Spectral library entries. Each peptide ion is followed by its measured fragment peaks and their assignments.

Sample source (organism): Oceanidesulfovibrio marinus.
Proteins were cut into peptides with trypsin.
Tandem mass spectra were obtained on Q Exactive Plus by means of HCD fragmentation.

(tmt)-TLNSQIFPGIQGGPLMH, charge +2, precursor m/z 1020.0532
x:102.055; y:17
x:110.071; y:12; ann:imm(H)
x:120.081; y:16; ann:imm(F)
x:136.075; y:8
x:156.076; y:51; ann:y1
x:157.097; y:5
x:159.091; y:4
x:169.060; y:5
x:183.149; y:5
x:185.092; y:8
x:197.128; y:8
x:198.087; y:5
x:199.107; y:16
x:200.139; y:10
x:201.086; y:4
x:201.123; y:8
x:211.144; y:4
x:226.082; y:7
x:227.102; y:31
x:228.134; y:8
x:230.170; y:35; ann:tag ion
x:241.081; y:6
x:244.092; y:14
x:258.144; y:6
x:259.092; y:7
x:269.106; y:4; ann:y2-H2O
x:277.117; y:7
x:287.116; y:18; ann:y2
x:296.123; y:6
x:298.102; y:4
x:298.175; y:7
x:314.134; y:7
x:315.165; y:6
x:316.113; y:4
x:331.216; y:7; ann:b1
x:341.144; y:33
x:359.211; y:7
x:376.274; y:72
x:396.222; y:5
x:402.220; y:4
x:426.233; y:8
x:428.176; y:6
x:444.299; y:4; ann:b2
x:454.227; y:9
x:459.241; y:6
x:470.768; y:11
x:479.280; y:46
x:486.323; y:7
x:487.305; y:15
x:497.253; y:10; ann:y4
x:504.333; y:100
x:515.783; y:9
x:522.796; y:12
x:541.261; y:6
x:551.302; y:6
x:554.273; y:5; ann:y5
x:558.343; y:5; ann:b3
x:561.306; y:11
x:611.296; y:10; ann:y6
x:617.417; y:24
x:674.390; y:18
x:720.401; y:4
x:722.326; y:5; ann:y7-NH3
x:731.459; y:26
x:773.431; y:13; ann:b5
x:803.433; y:16
x:860.501; y:7
x:871.473; y:4
x:886.516; y:23; ann:b6
x:917.475; y:27
x:940.530; y:4
x:957.554; y:56
x:971.003; y:23
x:987.562; y:4
x:994.477; y:6
x:994.980; y:12
x:1006.510; y:13; ann:y10
x:1008.478; y:5
x:1008.978; y:9
x:1011.539; y:6; ann:precursor-NH3^2+
x:1030.560; y:15
x:1033.586; y:36; ann:b7
x:1042.014; y:4
x:1042.517; y:7
x:1044.586; y:17
x:1051.020; y:35
x:1051.521; y:65
x:1056.520; y:5
x:1065.017; y:16
x:1065.518; y:27
x:1101.595; y:8
x:1146.549; y:8
x:1147.050; y:15
x:1187.661; y:4; ann:b9
x:1220.584; y:6
x:1230.638; y:7
x:1285.104; y:4
x:1300.746; y:8; ann:b10
x:1428.806; y:4; ann:b11
x:1691.781; y:4
Probability: 99%

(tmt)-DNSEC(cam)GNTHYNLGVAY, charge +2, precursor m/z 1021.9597
x:110.071; y:27; ann:imm(H)
x:136.076; y:3; ann:imm(Y)
x:171.113; y:2; ann:int LG
x:182.081; y:2; ann:y1
x:200.140; y:2; ann:int NL-CO
x:211.119; y:2
x:220.816; y:5
x:228.134; y:7; ann:int NL
x:230.170; y:4; ann:tag ion
x:248.180; y:2
x:253.118; y:4; ann:y2
x:270.181; y:3; ann:int LGV
x:273.134; y:2; ann:int HY-CO
x:278.113; y:4; ann:int YN
x:285.155; y:8; ann:int NLG
x:301.129; y:2; ann:int HY
x:341.218; y:2; ann:int LGVA
x:345.196; y:12; ann:b1
x:356.229; y:2
x:384.223; y:6; ann:int NLGV
x:391.196; y:2; ann:y4-H2O
x:415.172; y:2; ann:int HYN
x:431.192; y:2
x:438.234; y:2
x:448.218; y:3; ann:int YNLG
x:455.261; y:3
x:459.240; y:3; ann:b2
x:519.292; y:2
x:528.257; y:2; ann:b3-H2O
x:530.259; y:2
x:545.227; y:3
x:546.273; y:2; ann:b3
x:547.286; y:3
x:554.231; y:8
x:585.278; y:3
x:586.752; y:2
x:599.758; y:6
x:600.748; y:7
x:608.764; y:24
x:613.756; y:13; ann:b9-H2O^2+
x:622.260; y:2
x:622.761; y:61; ann:b9^2+
x:636.334; y:3; ann:y6
x:675.314; y:10; ann:b4
x:684.347; y:2
x:690.296; y:14
x:695.288; y:3; ann:b10-H2O^2+
x:703.796; y:3
x:704.293; y:45; ann:b10^2+
x:712.807; y:4
x:738.805; y:7
x:747.318; y:15
x:752.309; y:7; ann:b11-H2O^2+
x:752.805; y:9; ann:b11-NH3^2+
x:760.818; y:4
x:761.315; y:100; ann:b11^2+
x:761.897; y:2
x:794.853; y:3
x:795.347; y:4
x:795.848; y:4
x:800.339; y:2
x:803.860; y:19
x:808.851; y:5; ann:b12-H2O^2+
x:809.347; y:6; ann:b12-NH3^2+
x:815.851; y:2
x:817.857; y:54; ann:b12^2+
x:823.857; y:2
x:824.356; y:3
x:828.852; y:2
x:829.342; y:2
x:832.373; y:4
x:835.343; y:4; ann:b5
x:837.362; y:8; ann:b13-H2O^2+
x:837.856; y:19; ann:b13-NH3^2+
x:845.866; y:4
x:846.367; y:94; ann:b13^2+
x:873.392; y:8
x:881.904; y:23
x:886.895; y:4; ann:b14-H2O^2+
x:887.390; y:12; ann:b14-NH3^2+
x:892.367; y:2; ann:b6
x:895.404; y:2
x:895.902; y:41; ann:b14^2+
x:909.396; y:2
x:922.411; y:2; ann:b15-H2O^2+
x:922.910; y:5; ann:b15-NH3^2+
x:931.420; y:20; ann:b15^2+
x:936.458; y:3; ann:y8
x:978.422; y:2
x:1006.409; y:13; ann:b7
x:1012.950; y:5; ann:precursor-H2O^2+
x:1013.446; y:10; ann:precursor-NH3^2+
x:1063.442; y:3
x:1079.464; y:4; ann:a8
x:1089.445; y:6; ann:b8-H2O
x:1107.457; y:22; ann:b8
x:1216.524; y:4; ann:a9
x:1226.497; y:2; ann:b9-H2O
x:1244.514; y:15; ann:b9
x:1407.581; y:5; ann:b10
Probability: 99%

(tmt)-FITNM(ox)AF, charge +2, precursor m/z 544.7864
x:101.071; y:3
x:110.071; y:29
x:112.112; y:4
x:120.081; y:40; ann:imm(F)
x:125.071; y:3
x:136.039; y:8
x:157.134; y:3
x:166.053; y:3
x:166.086; y:43; ann:y1
x:169.134; y:4
x:175.119; y:4
x:181.061; y:3
x:183.113; y:4
x:191.085; y:7
x:191.118; y:3
x:197.128; y:8
x:198.087; y:14
x:201.123; y:4
x:216.098; y:3
x:217.133; y:3
x:219.080; y:4
x:230.170; y:14; ann:tag ion
x:237.123; y:20; ann:y2
x:245.128; y:6
x:248.180; y:4
x:262.085; y:4
x:263.139; y:45
x:265.154; y:5
x:287.183; y:17
x:289.680; y:4
x:301.664; y:3
x:310.213; y:5
x:317.654; y:5
x:343.255; y:5
x:344.205; y:18
x:345.196; y:5
x:349.244; y:4; ann:a1
x:352.674; y:3
x:353.172; y:9
x:358.211; y:3
x:363.213; y:4
x:365.238; y:10
x:367.170; y:4
x:372.218; y:13
x:376.274; y:12
x:377.211; y:3
x:377.237; y:16; ann:b1
x:387.187; y:3
x:393.721; y:5
x:394.728; y:18
x:397.209; y:4
x:402.711; y:7
x:407.736; y:12
x:409.716; y:6
x:414.253; y:3
x:417.722; y:13
x:421.734; y:6
x:426.727; y:40
x:429.249; y:3
x:442.322; y:4
x:444.302; y:3
x:448.244; y:6
x:458.241; y:3
x:472.238; y:6
x:475.344; y:3
x:484.755; y:13
x:485.249; y:14
x:490.322; y:28; ann:b2
x:493.264; y:4
x:493.759; y:90
x:504.274; y:10
x:512.785; y:10; ann:precursor-CH4SO^2+
x:547.344; y:3
x:573.359; y:14; ann:b3-H2O
x:586.359; y:3
x:589.390; y:5
x:591.370; y:17; ann:b3
x:608.396; y:7
x:646.414; y:3
x:672.427; y:7
x:677.419; y:5; ann:a4
x:679.319; y:3
x:687.402; y:8; ann:b4-H2O
x:689.382; y:4
x:690.375; y:3
x:690.438; y:20
x:699.442; y:3
x:700.444; y:4
x:704.412; y:4
x:705.342; y:4
x:705.413; y:100; ann:b4
x:740.417; y:4
x:760.457; y:4
x:775.417; y:3
x:788.452; y:8; ann:b5-CH4SO
x:799.504; y:6
x:804.413; y:15
x:827.500; y:7
x:833.392; y:4
x:852.448; y:10; ann:b5
Probability: 99%

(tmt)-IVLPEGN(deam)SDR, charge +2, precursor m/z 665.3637
x:110.071; y:6
x:112.087; y:6; ann:imm(R-NH3)
x:116.070; y:3
x:120.080; y:3
x:124.039; y:3
x:136.075; y:10
x:157.108; y:3; ann:y1-H2O
x:158.092; y:9; ann:y1-NH3
x:159.076; y:23
x:166.053; y:37
x:166.335; y:4
x:166.343; y:4
x:166.350; y:3
x:167.081; y:3
x:173.149; y:4
x:175.119; y:100; ann:y1
x:175.127; y:3
x:175.155; y:5
x:176.159; y:5
x:185.091; y:3
x:188.158; y:4
x:195.075; y:3
x:197.127; y:5
x:205.063; y:3
x:223.074; y:36
x:227.101; y:4; ann:int PE
x:229.117; y:4
x:229.166; y:3
x:230.170; y:90; ann:tag ion
x:248.180; y:10
x:270.108; y:8
x:273.117; y:6; ann:y2-NH3
x:273.212; y:6
x:290.143; y:4; ann:y2
x:301.207; y:22
x:315.259; y:32; ann:a1
x:316.093; y:4
x:334.106; y:18
x:343.253; y:77; ann:b1
x:352.115; y:3
x:360.148; y:6; ann:y3-NH3
x:372.278; y:4
x:373.281; y:4
x:376.275; y:17
x:377.177; y:86; ann:y3
x:381.202; y:5
x:388.162; y:3; ann:y7^2+
x:393.230; y:4
x:399.148; y:6; ann:int PEGN(deam)
x:400.275; y:18
x:400.728; y:3
x:401.211; y:3
x:401.278; y:21
x:414.325; y:6; ann:a2
x:442.322; y:58; ann:b2
x:444.298; y:4
x:445.304; y:6
x:471.264; y:7
x:471.766; y:8
x:473.328; y:7
x:492.299; y:6
x:501.325; y:6
x:502.326; y:16
x:515.336; y:3
x:516.340; y:6
x:527.408; y:5; ann:a3
x:529.318; y:37
x:530.321; y:89
x:532.195; y:4; ann:y5-NH3
x:544.362; y:4
x:549.226; y:26; ann:y5
x:555.406; y:75; ann:b3
x:563.339; y:6
x:601.206; y:4; ann:int PEGN(deam)SD
x:615.884; y:3
x:647.371; y:4
x:656.357; y:12; ann:precursor-H2O^2+
x:692.383; y:8
x:761.406; y:9
x:775.320; y:31; ann:y7
x:779.411; y:19
x:781.499; y:15; ann:b5
x:818.458; y:3
x:819.461; y:4
x:850.476; y:4
x:860.472; y:9
x:861.464; y:4
x:878.484; y:15
x:888.406; y:17; ann:y8
x:889.399; y:5
x:953.549; y:27; ann:b7
x:977.549; y:11
x:987.472; y:43; ann:y9
x:1100.560; y:10
x:1106.582; y:6
x:1155.605; y:16; ann:b9
x:1171.592; y:13
x:1172.596; y:19
x:1173.597; y:20
x:1175.602; y:14
Probability: 99%

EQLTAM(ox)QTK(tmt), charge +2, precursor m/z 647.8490
x:101.071; y:5; ann:imm(Q)
x:102.055; y:12; ann:a1
x:110.071; y:8
x:138.054; y:7
x:143.118; y:14
x:147.076; y:15
x:171.112; y:32
x:173.092; y:7
x:173.128; y:12
x:175.107; y:5
x:175.118; y:16
x:185.091; y:23
x:187.144; y:7
x:197.128; y:9
x:201.123; y:7
x:202.053; y:6
x:203.102; y:6
x:210.025; y:18
x:212.102; y:10
x:215.138; y:12
x:219.079; y:7
x:221.917; y:7
x:221.930; y:14
x:225.159; y:6
x:230.113; y:5; ann:a2
x:230.170; y:35; ann:tag ion
x:238.118; y:12
x:240.097; y:64; ann:b2-H2O
x:241.081; y:11; ann:b2-NH3
x:248.180; y:29
x:254.149; y:10
x:256.129; y:14
x:258.108; y:91; ann:b2
x:268.164; y:7
x:270.144; y:7
x:272.159; y:10
x:276.100; y:10
x:284.122; y:6
x:284.160; y:21
x:308.160; y:8
x:311.171; y:5
x:320.126; y:6; ann:int TAM(ox)
x:325.186; y:14
x:327.201; y:5
x:337.186; y:24
x:353.181; y:31; ann:b3-H2O
x:355.197; y:47
x:359.192; y:6
x:367.708; y:5; ann:y4-H2O^2+
x:371.191; y:20; ann:b3
x:373.207; y:17
x:376.275; y:96; ann:y1
x:376.712; y:24; ann:y4^2+
x:397.207; y:5
x:403.719; y:6; ann:y5-NH3^2+
x:410.203; y:5
x:412.229; y:5; ann:y5^2+
x:424.217; y:9
x:426.268; y:7
x:436.217; y:34
x:436.253; y:12
x:454.228; y:27; ann:b4-H2O
x:454.265; y:10
x:477.322; y:74; ann:y2
x:479.260; y:6
x:485.079; y:7
x:505.317; y:35
x:507.255; y:21
x:519.296; y:7; ann:y7^2+
x:525.265; y:14; ann:b5-H2O
x:583.321; y:5; ann:y8^2+
x:584.359; y:5
x:587.367; y:9; ann:y3-H2O
x:588.352; y:14; ann:y3-NH3
x:594.345; y:6
x:598.332; y:5
x:605.380; y:78; ann:y3
x:606.843; y:5
x:615.290; y:16
x:633.375; y:21
x:634.380; y:22
x:688.355; y:6
x:688.418; y:53; ann:y4-CH4SO
x:734.422; y:25
x:735.428; y:25
x:752.417; y:38; ann:y4
x:759.455; y:40; ann:y5-CH4SO
x:785.434; y:9
x:786.436; y:10
x:804.442; y:6
x:805.442; y:11; ann:y5-H2O
x:821.455; y:67
x:822.458; y:100
x:860.503; y:32; ann:y6-CH4SO
x:920.518; y:9
x:921.526; y:22
x:924.502; y:34; ann:y6
x:973.584; y:12; ann:y7-CH4SO
x:1022.576; y:7
x:1037.585; y:7; ann:y7
Probability: 99%